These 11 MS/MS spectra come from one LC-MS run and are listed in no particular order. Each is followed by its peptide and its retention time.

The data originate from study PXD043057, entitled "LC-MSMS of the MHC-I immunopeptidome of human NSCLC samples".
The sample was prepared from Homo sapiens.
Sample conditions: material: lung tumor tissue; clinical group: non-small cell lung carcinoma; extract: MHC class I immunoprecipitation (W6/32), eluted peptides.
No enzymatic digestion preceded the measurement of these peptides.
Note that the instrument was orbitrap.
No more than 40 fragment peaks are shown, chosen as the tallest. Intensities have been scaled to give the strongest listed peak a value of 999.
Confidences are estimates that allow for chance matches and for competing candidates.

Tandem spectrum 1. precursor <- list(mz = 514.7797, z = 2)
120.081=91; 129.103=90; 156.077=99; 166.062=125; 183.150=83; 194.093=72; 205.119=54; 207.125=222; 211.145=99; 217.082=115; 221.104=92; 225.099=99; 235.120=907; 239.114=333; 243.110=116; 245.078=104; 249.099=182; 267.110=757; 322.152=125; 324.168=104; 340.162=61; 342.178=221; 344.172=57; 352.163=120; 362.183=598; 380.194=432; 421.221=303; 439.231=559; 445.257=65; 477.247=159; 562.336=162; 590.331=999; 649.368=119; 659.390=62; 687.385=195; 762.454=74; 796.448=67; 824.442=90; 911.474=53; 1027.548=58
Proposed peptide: HELPLPHSV
Confidence in the match: secure, 99%
Ion assignments:
590.331: b5
235.120: int PH
267.110: b2
362.183: b3-H2O
439.231: y4
380.194: b3
239.114: a2
421.221: y4-H2O
207.125: int PH-CO
342.178: y3
687.385: b6
249.099: b2-H2O
562.336: a5
477.247: b4
322.152: int PHS
649.368: y6
324.168: y3-H2O
225.099: int HS
211.145: int LP
824.442: b7
183.150: int LP-CO
762.454: y7
796.448: a7
445.257: int PLPH
659.390: a6
205.119: y2
911.474: b8
tR = 63.9 min

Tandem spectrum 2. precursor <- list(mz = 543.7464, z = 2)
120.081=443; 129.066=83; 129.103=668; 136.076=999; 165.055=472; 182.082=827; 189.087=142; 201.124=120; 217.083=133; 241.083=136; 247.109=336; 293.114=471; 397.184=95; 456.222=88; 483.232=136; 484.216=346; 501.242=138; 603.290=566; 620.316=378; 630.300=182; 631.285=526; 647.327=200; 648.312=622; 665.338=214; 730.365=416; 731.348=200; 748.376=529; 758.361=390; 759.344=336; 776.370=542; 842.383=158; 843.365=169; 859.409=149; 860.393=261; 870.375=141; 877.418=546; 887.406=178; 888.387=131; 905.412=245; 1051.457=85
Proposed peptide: QERSFQEY
Confidence in the match: secure, 99%
Ion assignments:
136.076: Y immonium
182.082: y1
648.312: b5
877.418: a7
776.370: b6
748.376: a6
631.285: b5-NH3
293.114: y2-H2O
120.081: F immonium
758.361: b6-H2O
620.316: a5
484.216: b4-NH3
759.344: b6-NH3
905.412: b7
630.300: b5-H2O
887.406: b7-H2O
501.242: b4
241.083: b2-NH3
483.232: b4-H2O
888.387: b7-NH3
397.184: b3-NH3
tR = 44.0 min

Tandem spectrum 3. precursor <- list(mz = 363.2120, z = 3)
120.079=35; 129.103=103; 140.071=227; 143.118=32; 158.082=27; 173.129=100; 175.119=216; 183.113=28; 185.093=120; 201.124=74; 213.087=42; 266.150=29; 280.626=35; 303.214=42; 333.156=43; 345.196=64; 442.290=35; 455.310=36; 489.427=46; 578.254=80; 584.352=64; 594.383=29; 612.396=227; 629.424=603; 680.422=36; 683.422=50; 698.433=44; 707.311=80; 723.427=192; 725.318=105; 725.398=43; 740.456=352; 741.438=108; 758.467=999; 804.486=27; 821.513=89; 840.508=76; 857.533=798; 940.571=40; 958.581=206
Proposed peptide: ETVEGLRKR
Confidence in the match: secure, 99%
Ion assignments:
758.467: y6
857.533: y7
629.424: y5
740.456: y6-H2O
612.396: y5-NH3
175.119: y1
958.581: y8
741.438: y6-NH3
173.129: int TV-CO
840.508: y7-NH3
201.124: int TV
303.214: y2
213.087: b2-H2O
940.571: y8-H2O
455.310: int GLRK
442.290: y3-NH3
183.113: int TV-H2O
tR = 21.6 min

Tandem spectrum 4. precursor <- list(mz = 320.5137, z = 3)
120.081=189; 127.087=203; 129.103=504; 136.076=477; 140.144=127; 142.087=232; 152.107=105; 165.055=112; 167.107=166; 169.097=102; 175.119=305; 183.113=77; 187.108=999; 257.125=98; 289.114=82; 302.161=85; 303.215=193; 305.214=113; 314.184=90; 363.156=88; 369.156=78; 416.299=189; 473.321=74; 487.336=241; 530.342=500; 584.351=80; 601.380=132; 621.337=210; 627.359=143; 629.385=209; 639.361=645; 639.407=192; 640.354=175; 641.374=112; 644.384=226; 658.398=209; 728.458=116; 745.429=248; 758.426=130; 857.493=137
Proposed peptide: DVSGNAIKR
Confidence in the match: secure, 98%
Ion assignments:
187.108: a2
175.119: y1
745.429: y7
487.336: y4
658.398: y6
303.215: y2
416.299: y3
601.380: y5
641.374: y6-NH3
584.351: y5-NH3
tR = 18.8 min

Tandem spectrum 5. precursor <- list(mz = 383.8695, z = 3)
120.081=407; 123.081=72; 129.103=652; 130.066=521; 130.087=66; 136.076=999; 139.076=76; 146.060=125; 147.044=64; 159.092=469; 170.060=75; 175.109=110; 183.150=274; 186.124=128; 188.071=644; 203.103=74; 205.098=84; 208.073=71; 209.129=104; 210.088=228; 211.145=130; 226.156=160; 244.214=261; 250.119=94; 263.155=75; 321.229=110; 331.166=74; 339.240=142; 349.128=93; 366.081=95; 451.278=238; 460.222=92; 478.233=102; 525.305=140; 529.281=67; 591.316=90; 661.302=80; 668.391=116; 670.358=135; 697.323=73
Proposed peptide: KPLEGKYEW
Confidence in the match: secure, 99%
Ion assignments:
136.076: Y immonium
159.092: W immonium
226.156: b2
339.240: b3
525.305: b5
321.229: b3-H2O
209.129: b2-NH3
478.233: int EGKY
205.098: y1
263.155: b5++
tR = 67.5 min

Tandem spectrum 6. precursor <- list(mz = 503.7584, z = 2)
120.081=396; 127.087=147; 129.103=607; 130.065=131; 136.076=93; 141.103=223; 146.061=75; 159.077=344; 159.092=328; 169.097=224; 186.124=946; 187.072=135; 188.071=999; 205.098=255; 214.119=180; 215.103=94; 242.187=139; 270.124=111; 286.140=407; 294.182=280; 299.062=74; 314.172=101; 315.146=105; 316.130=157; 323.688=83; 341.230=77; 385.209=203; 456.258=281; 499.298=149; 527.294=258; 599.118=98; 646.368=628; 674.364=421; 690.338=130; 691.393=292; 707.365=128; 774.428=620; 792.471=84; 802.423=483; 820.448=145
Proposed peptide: DAIRAFQW
Confidence in the match: secure, 99%
Ion assignments:
646.368: a6
774.428: a7
802.423: b7
674.364: b6
120.081: F immonium
159.077: a2
159.092: W immonium
456.258: b4
527.294: b5
205.098: y1
316.130: y2-NH3
499.298: a5
820.448: y6
187.072: b2
690.338: y5-NH3
707.365: y5
315.146: y2-H2O
341.230: int AIR
tR = 104.1 min

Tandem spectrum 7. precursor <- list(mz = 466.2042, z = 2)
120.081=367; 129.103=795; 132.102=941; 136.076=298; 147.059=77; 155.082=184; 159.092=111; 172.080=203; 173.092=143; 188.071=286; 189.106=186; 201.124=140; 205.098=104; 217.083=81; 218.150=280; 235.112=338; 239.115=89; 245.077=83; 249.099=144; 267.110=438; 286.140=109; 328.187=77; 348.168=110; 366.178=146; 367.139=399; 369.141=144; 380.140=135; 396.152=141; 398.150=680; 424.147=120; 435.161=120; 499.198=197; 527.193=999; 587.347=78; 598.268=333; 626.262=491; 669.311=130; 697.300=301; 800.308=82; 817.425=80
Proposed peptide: MEHEVACL
Confidence in the match: secure, 99%
Ion assignments:
527.193: b4
132.102: y1
398.150: b3
626.262: b5
235.112: y2
598.268: a5
697.300: b6
499.198: a4
366.178: int HEV
396.152: int EHE
380.140: b3-H2O
348.168: int HEV-H2O
800.308: b7
tR = 64.7 min

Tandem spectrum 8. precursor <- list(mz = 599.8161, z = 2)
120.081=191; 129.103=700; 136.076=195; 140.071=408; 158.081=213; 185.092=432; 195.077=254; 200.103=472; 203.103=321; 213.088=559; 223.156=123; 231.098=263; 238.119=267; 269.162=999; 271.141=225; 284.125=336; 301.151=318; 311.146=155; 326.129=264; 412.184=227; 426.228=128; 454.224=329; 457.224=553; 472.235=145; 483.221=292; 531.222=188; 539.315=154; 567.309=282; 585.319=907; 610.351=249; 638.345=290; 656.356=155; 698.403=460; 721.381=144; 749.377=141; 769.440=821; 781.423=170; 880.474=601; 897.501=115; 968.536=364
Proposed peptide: ETAQAIKGMHI
Confidence in the match: secure, 99%
Ion assignments:
269.162: y2
585.319: y5
769.440: y7
880.474: y8-NH3
213.088: b2-H2O
457.224: y4
200.103: int AQ
698.403: y6
968.536: y9
284.125: b3-H2O
454.224: int KGMH
203.103: a2
301.151: int TAQ
483.221: b5-H2O
326.129: int GMH
231.098: b2
412.184: b4-H2O
271.141: int AQA
781.423: b8-H2O
897.501: y8
tR = 65.9 min

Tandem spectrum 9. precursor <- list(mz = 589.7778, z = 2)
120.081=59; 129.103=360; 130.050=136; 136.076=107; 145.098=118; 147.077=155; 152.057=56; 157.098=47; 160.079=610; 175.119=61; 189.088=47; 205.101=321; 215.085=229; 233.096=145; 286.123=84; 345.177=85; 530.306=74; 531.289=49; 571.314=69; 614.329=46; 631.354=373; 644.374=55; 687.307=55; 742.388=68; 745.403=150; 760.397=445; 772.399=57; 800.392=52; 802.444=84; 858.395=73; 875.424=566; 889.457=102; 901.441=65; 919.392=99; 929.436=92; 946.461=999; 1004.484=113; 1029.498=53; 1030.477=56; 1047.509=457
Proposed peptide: MTADETRNLQ
Confidence in the match: secure, 99%
Ion assignments:
946.461: y8
875.424: y7
1047.509: y9
760.397: y6
631.354: y5
205.101: a2
215.085: b2-H2O
147.077: y1
233.096: b2
130.050: y1-NH3
919.392: b8
929.436: y8-NH3
286.123: b3-H2O
530.306: y4
858.395: y7-NH3
742.388: y6-H2O
1030.477: y9-NH3
1029.498: y9-H2O
614.329: y5-NH3
tR = 32.0 min

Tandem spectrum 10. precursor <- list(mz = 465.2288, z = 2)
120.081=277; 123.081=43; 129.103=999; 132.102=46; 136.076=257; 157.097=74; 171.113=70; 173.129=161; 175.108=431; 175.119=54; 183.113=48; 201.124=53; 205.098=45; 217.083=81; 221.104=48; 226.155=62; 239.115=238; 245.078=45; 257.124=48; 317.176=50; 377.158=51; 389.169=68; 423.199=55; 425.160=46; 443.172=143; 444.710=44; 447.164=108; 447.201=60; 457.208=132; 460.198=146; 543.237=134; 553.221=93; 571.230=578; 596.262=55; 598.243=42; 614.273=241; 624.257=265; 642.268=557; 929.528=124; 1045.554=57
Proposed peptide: HTTCQALGV
Confidence in the match: secure, 99%
Ion assignments:
571.230: b5
642.268: b6
175.108: y2
624.257: b6-H2O
614.273: a6
239.115: b2
443.172: b4
543.237: a5
553.221: b5-H2O
157.097: y2-H2O
221.104: b2-H2O
425.160: b4-H2O
tR = 55.0 min

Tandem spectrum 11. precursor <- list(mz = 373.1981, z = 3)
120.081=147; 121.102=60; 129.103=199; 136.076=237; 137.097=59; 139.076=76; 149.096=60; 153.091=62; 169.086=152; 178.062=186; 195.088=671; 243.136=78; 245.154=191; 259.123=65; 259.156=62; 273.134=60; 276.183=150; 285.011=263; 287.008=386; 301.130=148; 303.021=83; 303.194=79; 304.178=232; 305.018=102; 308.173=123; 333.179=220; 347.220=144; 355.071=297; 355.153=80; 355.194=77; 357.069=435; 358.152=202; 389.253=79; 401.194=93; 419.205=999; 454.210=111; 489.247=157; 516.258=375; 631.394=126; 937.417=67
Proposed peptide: RFDPLGHYL
Confidence in the match: secure, 99%
Ion assignments:
419.205: b3
516.258: b4
136.076: Y immonium
304.178: b2
358.152: int GHY
489.247: y4
276.183: a2
120.081: F immonium
308.173: int LGH
401.194: b3-H2O
tR = 98.9 min